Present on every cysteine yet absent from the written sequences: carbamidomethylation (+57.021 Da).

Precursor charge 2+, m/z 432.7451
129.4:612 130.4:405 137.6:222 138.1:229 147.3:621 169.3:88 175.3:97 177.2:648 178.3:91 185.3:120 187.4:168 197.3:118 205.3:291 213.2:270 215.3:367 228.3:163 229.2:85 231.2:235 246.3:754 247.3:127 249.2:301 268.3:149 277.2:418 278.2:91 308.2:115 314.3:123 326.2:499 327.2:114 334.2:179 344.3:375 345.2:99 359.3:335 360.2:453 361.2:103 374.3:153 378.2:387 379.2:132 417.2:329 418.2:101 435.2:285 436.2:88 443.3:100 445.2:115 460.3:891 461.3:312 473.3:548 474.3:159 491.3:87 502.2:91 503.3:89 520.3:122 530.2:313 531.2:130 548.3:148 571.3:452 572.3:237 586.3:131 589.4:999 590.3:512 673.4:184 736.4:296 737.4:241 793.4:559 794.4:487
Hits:
1. AGFETLVK: 99%
Modifications: none
Chemical formula: C40H65N9O12
Monoisotopic mass: 863.4753 Da
Precursor mass error: +0.4 ppm
Bond coverage: 7 of 7
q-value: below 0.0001
Protein match: Ketol-acid reductoisomerase (NADP(+)) (ilvC, Q10WP7)
Annotation: y1 147.3 | y2 246.3 | y3 359.3 | y4 460.3 | y5 589.4 | y6 736.4 | y7 793.4 | y2-18 228.3 | y4 iso1 461.3 | y5 iso1 590.3

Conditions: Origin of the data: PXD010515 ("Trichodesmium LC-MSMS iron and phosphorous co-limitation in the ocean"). The material is from Trichodesmium erythraeum IMS101. The sample: strain: IMS101. The peptides come from proteins digested with trypsin. The instrument in this experiment was Orbitrap Fusion. The fragment scans are low resolution (about ±0.5 m/z).